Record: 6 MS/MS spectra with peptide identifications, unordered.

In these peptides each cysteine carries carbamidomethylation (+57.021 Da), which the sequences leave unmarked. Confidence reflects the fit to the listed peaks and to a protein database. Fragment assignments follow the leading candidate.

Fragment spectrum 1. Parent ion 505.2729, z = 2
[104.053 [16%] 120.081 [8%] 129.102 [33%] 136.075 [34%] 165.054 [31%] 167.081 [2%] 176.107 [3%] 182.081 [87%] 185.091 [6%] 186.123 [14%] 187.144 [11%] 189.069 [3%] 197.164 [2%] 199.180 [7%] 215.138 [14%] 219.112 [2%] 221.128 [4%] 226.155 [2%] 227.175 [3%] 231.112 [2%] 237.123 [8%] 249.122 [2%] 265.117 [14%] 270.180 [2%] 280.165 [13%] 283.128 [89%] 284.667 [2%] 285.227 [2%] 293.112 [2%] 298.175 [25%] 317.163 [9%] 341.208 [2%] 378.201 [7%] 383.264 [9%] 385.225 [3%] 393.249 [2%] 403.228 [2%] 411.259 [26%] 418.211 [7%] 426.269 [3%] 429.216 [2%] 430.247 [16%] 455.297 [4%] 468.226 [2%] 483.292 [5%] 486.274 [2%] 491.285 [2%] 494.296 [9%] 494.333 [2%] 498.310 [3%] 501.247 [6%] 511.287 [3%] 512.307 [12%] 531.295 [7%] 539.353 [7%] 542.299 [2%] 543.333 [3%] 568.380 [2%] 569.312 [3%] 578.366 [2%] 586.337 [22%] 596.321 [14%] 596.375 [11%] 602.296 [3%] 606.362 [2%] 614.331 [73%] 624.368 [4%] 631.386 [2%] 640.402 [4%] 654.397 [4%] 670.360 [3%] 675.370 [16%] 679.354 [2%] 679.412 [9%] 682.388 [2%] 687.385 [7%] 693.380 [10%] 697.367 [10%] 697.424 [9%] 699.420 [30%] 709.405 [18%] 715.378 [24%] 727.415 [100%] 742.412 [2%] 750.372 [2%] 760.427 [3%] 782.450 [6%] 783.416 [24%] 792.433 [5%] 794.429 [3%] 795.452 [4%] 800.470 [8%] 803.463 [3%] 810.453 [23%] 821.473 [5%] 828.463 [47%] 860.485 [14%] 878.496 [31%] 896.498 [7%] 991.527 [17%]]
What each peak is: 182.081 -> y1 +Y, 283.128 -> y2 +T, 596.321 -> y5 +SIL, 693.380 -> y6 +P, 821.473 -> y7 +K, 878.496 -> y8 +G, 189.069 -> b2 +MG, 317.163 -> b3 +K, 501.247 -> b5 +PS, 614.331 -> b6 +I, 727.415 -> b7 +L, 828.463 -> b8 +T, 265.117 -> y2-H2O, 378.201 -> y3-H2O, 491.285 -> y4-H2O, 675.370 -> y6-H2O, 803.463 -> y7-H2O, 860.485 -> y8-H2O, 709.405 -> b7-H2O, 810.453 -> b8-H2O, 586.337 -> a6, 699.420 -> a7, 800.470 -> a8, 167.081 -> internal PS-H2O, 185.091 -> internal PS, 186.123 -> internal GK, 187.144 -> internal LT-CO, 199.180 -> internal IL-CO, 215.138 -> internal LT, 226.155 -> internal KP, 227.175 -> internal IL, 280.165 -> internal PSI-H2O, 298.175 -> internal PSI, 411.259 -> internal PSIL, 426.269 -> internal KPSI, 512.307 -> internal PSILT, 104.053 -> M immonium, 136.075 -> Y immonium
Peptide call: MGKPSILTY
Probability correct: 99%
Backbone bonds with an ion: 8 of 8
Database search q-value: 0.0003
Residues the ladder does not order: none

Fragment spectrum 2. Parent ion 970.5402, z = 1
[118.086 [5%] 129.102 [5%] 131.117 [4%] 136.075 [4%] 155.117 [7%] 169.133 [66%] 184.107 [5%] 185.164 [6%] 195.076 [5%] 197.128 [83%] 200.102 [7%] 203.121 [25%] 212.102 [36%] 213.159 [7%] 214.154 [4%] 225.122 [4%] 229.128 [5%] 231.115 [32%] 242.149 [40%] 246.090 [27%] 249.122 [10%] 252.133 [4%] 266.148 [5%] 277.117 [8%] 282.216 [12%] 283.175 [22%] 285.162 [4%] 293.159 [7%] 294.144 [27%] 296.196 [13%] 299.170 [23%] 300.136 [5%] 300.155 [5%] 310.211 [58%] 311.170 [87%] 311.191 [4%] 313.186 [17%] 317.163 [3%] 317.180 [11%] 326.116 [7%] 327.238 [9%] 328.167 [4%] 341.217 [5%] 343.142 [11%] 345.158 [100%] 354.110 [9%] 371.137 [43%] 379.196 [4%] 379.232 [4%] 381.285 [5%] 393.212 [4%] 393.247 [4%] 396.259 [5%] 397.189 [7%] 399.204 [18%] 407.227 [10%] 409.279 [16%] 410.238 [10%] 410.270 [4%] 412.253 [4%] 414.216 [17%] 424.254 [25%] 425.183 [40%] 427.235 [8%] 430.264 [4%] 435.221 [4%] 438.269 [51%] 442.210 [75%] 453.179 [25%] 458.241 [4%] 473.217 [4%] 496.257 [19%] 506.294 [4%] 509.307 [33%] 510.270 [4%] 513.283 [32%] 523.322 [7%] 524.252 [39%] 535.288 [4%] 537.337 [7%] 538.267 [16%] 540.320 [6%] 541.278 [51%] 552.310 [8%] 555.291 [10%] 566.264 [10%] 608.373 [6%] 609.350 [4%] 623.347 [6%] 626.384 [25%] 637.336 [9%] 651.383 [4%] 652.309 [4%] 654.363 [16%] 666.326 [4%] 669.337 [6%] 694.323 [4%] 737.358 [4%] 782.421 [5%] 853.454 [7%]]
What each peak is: 118.086 -> y1 +V, 317.180 -> y3 +QA, 430.264 -> y4 +I, 626.384 -> y6 +PV, 231.115 -> b2 +VM, 345.158 -> b3 +N, 442.210 -> b4 +P, 541.278 -> b5 +V, 654.363 -> b6 +I, 782.421 -> b7 +Q, 853.454 -> b8 +A, 299.170 -> y3-H2O, 412.253 -> y4-H2O, 425.183 -> b4-NH3, 524.252 -> b5-NH3, 637.336 -> b6-NH3, 203.121 -> a2, 317.163 -> a3, 414.216 -> a4, 513.283 -> a5, 310.211 -> internal PVI, 311.170 -> internal NPV, 313.186 -> internal IQA, 341.217 -> internal VIQ, 343.142 -> internal MNP, 424.254 -> internal NPVI, 438.269 -> internal PVIQ, 509.307 -> internal PVIQA
Peptide call: VMNPVIQAV
Probability correct: 99%
Backbone bonds with an ion: 7 of 8
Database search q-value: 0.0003
Residues the ladder does not order: V1-M2

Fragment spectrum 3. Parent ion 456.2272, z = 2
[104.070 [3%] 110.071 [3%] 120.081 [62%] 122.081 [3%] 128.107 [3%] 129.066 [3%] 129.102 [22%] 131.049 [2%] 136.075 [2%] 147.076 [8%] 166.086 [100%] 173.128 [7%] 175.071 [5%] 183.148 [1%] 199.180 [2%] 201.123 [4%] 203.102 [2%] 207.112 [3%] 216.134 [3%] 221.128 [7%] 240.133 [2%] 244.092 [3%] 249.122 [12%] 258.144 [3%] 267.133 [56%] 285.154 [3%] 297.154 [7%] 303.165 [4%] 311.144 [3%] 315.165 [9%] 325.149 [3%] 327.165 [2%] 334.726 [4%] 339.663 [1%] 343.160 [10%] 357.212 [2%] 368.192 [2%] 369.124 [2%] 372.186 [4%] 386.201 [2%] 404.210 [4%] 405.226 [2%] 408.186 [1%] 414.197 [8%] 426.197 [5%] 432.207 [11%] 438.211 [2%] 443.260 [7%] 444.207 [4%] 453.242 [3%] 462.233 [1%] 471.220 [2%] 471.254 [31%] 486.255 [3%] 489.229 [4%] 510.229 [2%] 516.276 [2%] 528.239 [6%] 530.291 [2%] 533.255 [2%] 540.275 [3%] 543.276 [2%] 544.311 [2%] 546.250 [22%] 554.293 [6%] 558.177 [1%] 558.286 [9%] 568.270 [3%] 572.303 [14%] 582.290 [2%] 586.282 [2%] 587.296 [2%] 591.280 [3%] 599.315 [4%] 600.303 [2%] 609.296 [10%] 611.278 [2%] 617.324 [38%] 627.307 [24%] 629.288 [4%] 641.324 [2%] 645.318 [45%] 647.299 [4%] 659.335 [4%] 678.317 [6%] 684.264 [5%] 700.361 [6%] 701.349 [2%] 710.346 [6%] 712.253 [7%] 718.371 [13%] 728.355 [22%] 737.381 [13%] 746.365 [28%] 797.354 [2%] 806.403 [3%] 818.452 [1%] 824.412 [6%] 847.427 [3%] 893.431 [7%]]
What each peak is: 166.086 -> y1 +F, 267.133 -> y2 +T, 737.381 -> y7, 824.412 -> y8 +S, 175.071 -> b2 +SS, 303.165 -> b3 +K, 432.207 -> b4 +E, 489.229 -> b5 +G, 546.250 -> b6 +G, 645.318 -> b7 +V, 746.365 -> b8 +T, 249.122 -> y2-H2O, 462.233 -> y5-H2O, 591.280 -> y6-H2O, 806.403 -> y8-H2O, 285.154 -> b3-H2O, 414.197 -> b4-H2O, 471.220 -> b5-H2O, 528.239 -> b6-H2O, 627.307 -> b7-H2O, 728.355 -> b8-H2O, 147.076 -> a2, 404.210 -> a4, 617.324 -> a7, 718.371 -> a8, 173.128 -> internal VT-CO, 201.123 -> internal VT, 216.134 -> internal SK, 240.133 -> internal KE-H2O, 244.092 -> internal EGG, 258.144 -> internal KE, 297.154 -> internal KEG-H2O, 315.165 -> internal KEG, 343.160 -> internal EGGV, 372.186 -> internal KEGG, 120.081 -> F immonium
Peptide call: SSKEGGVTF
Probability correct: 99%
Backbone bonds with an ion: 8 of 8
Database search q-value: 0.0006
Residues the ladder does not order: none

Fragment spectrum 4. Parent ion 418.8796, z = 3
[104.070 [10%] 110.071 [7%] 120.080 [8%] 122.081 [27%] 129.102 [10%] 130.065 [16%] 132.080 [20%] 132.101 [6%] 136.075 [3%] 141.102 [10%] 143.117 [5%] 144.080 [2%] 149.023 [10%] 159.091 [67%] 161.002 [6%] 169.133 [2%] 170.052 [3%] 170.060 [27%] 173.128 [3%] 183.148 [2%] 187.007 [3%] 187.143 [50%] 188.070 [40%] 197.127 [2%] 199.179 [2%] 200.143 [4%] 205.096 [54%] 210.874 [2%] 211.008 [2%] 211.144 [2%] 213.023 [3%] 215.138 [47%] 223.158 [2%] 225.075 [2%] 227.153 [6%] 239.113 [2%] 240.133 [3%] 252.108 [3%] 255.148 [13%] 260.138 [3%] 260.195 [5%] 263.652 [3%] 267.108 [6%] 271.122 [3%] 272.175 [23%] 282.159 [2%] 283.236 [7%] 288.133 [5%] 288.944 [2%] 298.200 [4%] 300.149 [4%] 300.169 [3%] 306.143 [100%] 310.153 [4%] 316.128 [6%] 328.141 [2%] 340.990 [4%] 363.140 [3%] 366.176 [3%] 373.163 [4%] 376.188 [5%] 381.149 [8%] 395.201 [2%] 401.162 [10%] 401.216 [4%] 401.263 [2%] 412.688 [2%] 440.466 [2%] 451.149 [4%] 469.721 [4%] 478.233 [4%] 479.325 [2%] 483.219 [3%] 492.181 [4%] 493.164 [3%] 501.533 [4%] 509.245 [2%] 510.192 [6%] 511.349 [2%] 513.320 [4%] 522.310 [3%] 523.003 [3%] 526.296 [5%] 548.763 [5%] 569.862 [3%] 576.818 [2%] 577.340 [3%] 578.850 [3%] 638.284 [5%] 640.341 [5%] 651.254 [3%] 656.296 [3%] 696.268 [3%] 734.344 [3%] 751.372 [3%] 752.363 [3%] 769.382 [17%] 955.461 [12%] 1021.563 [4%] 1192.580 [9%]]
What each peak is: 132.101 -> y1 +L, 260.195 -> y2 +K, 526.296 -> y4 +HE, 263.652 -> y4(2+), 640.341 -> y5 +N, 769.382 -> y6 +E, 955.461 -> y7 +W, 478.233 -> y7(2+), 300.169 -> b2 +WL, 751.372 -> y6-H2O, 752.363 -> y6-NH3, 376.188 -> y6-H2O(2+), 469.721 -> y7-NH3(2+), 282.159 -> b2-H2O, 272.175 -> a2, 363.140 -> internal ENH-H2O, 381.149 -> internal ENH, 395.201 -> internal HEK, 509.245 -> internal NHEK, 510.192 -> internal ENHE, 110.071 -> H immonium, 159.091 -> W immonium
Peptide call: WLWENHEKL
Probability correct: 99%
Backbone bonds with an ion: 6 of 8
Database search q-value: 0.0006
Residues the ladder does not order: W1-L2, H6-E7

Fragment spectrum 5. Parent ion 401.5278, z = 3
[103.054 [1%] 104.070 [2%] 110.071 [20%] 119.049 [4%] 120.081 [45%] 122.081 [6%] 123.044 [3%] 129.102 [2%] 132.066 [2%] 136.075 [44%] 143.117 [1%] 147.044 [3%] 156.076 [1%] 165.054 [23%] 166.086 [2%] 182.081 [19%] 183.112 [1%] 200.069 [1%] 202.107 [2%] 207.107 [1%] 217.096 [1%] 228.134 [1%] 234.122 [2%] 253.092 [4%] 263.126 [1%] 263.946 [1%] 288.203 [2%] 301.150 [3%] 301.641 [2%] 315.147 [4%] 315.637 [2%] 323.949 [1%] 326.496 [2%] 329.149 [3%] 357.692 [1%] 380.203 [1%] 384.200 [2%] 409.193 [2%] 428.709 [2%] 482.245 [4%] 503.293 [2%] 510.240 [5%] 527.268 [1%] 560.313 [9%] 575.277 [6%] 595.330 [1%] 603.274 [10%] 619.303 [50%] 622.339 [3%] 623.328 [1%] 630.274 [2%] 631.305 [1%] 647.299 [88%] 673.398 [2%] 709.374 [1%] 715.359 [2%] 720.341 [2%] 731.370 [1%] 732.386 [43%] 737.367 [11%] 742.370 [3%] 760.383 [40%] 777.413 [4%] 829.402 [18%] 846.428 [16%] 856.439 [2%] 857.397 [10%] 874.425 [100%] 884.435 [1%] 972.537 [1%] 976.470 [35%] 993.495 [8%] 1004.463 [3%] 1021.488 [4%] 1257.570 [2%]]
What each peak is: 182.081 -> y1 +Y, 329.149 -> y2 +F, 253.092 -> b2 +HD, 409.193 -> b3 +R, 510.240 -> b4 +T, 647.299 -> b5 +H, 760.383 -> b6 +L, 874.425 -> b7 +N, 1021.488 -> b8 +F, 630.274 -> b5-NH3, 315.147 -> b5-H2O(2+), 315.637 -> b5-NH3(2+), 742.370 -> b6-H2O, 857.397 -> b7-NH3, 428.709 -> b7-H2O(2+), 1004.463 -> b8-NH3, 482.245 -> a4, 619.303 -> a5, 732.386 -> a6, 846.428 -> a7, 993.495 -> a8, 228.134 -> internal LN, 110.071 -> H immonium, 120.081 -> F immonium, 136.075 -> Y immonium
Peptide call: HDRTHLNFY
Probability correct: 99%
Backbone bonds with an ion: 7 of 8
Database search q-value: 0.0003
Residues the ladder does not order: H1-D2

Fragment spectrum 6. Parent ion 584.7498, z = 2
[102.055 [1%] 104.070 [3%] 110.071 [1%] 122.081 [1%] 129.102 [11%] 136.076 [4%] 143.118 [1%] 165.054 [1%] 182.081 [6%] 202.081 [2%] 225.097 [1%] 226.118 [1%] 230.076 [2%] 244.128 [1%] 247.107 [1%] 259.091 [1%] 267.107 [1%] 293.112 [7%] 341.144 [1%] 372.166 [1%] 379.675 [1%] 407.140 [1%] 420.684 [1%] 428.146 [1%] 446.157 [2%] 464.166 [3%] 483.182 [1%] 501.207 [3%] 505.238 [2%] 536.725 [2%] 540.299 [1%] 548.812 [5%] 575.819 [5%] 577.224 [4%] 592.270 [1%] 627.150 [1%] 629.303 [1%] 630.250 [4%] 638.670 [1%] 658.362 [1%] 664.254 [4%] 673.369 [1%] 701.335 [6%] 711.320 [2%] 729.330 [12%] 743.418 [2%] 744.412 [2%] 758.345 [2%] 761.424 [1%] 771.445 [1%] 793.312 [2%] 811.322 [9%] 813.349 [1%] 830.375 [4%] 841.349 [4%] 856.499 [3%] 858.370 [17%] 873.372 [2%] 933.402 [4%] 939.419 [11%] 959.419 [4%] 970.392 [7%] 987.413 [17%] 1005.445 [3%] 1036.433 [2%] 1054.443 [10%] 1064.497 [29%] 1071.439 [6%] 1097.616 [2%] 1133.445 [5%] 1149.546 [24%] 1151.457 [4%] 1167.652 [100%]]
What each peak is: 182.081 -> y1 +Y, 577.224 -> y4 +HEE, 664.254 -> y5 +S, 811.322 -> y6 +F, 939.419 -> y7 +K, 1054.443 -> y8 +D, 230.076 -> b2 +ND, 505.238 -> b4 +KF, 592.270 -> b5 +S, 729.330 -> b6 +H, 858.370 -> b7 +E, 987.413 -> b8 +E, 293.112 -> y2-H2O, 793.312 -> y6-H2O, 1036.433 -> y8-H2O, 341.144 -> b3-NH3, 711.320 -> b6-H2O, 841.349 -> b7-NH3, 420.684 -> b7-H2O(2+), 970.392 -> b8-NH3, 202.081 -> a2, 701.335 -> a6, 830.375 -> a7, 959.419 -> a8, 372.166 -> internal FSH, 483.182 -> internal SHEE, 501.207 -> internal FSHE, 102.055 -> E immonium, 110.071 -> H immonium, 136.076 -> Y immonium
Peptide call: NDKFSHEEY
Probability correct: 99%
Backbone bonds with an ion: 8 of 8
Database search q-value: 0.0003
Residues the ladder does not order: none

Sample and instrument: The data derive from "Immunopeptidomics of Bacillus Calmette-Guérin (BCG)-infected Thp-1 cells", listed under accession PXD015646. The study looks for mycobacterial peptides presented by HLA molecules on THP-1 macrophages infected with BCG, to find new tuberculosis vaccine antigens. HLA class I (W6/32) peptides were eluted from infected cells under several conditions (live or heat-killed BCG, with or without IFN-gamma plus anti-IL10, harvested at 1 or 7 days). Each sample was split into two HPLC fraction pools. Keep in mind that nobody digested this sample with a protease before measuring it. MS used: Orbitrap Fusion Lumos.